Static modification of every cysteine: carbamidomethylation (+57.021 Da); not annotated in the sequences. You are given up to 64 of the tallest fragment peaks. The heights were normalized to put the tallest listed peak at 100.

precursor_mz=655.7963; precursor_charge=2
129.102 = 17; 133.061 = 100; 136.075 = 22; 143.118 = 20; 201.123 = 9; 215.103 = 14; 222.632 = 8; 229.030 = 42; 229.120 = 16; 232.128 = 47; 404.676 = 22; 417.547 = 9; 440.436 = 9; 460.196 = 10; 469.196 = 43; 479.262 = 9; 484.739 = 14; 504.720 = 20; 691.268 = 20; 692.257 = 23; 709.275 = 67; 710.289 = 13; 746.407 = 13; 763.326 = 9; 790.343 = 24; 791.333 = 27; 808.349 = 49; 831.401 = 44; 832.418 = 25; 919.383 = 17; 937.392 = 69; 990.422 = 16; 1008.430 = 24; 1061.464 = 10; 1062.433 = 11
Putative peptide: QNYSTDVEAAVN [99%]
Mods: none; Molecular formula: C54H83N15O23; Calculated monoisotopic mass: 1309.5786 Da; Precursor mass error: -0.4 ppm; Share of listed intensity explained: 60%; Bond coverage: 6 of 11; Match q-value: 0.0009; Residues whose order the peaks leave open: Q1-D6
Peak labels: 133.061 [y1], 136.075 [Y immonium], 201.123 [int VE-CO], 215.103 [y2-NH3], 229.120 [int VE], 232.128 [y2], 691.268 [b6-H2O], 692.257 [b6-NH3], 709.275 [b6], 790.343 [b7-H2O], 808.349 [b7], 919.383 [b8-H2O], 937.392 [b8], 990.422 [b9-H2O], 1008.430 [b9], 1061.464 [b10-H2O], 1062.433 [b10-NH3]

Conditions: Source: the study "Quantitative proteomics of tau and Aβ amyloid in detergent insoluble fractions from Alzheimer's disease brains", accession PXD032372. Sample origin: Homo sapiens. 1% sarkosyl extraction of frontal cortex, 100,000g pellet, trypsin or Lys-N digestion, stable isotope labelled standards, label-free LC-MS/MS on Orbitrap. The sample: material: frontal cortex; clinical group: Alzheimer's disease. Protein cleavage by trypsin. Fragment spectra were generated by HCD and measured on Orbitrap Eclipse.